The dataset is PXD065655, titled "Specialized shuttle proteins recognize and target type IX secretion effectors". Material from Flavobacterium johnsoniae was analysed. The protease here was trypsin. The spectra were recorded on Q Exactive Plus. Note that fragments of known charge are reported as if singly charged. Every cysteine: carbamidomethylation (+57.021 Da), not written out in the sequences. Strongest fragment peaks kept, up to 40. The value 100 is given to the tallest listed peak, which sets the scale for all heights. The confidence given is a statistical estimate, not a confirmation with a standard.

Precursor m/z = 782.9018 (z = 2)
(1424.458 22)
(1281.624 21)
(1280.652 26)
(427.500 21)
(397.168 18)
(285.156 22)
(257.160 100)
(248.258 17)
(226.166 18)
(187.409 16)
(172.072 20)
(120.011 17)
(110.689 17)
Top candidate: GNLQSATFVVGGAESK (toss-up, 60%)
Observed mass: 1563.789 Da
Explained peaks:
  172.072 b(2)
  257.160 a(3)
  285.156 b(3)
  1280.652 y(13)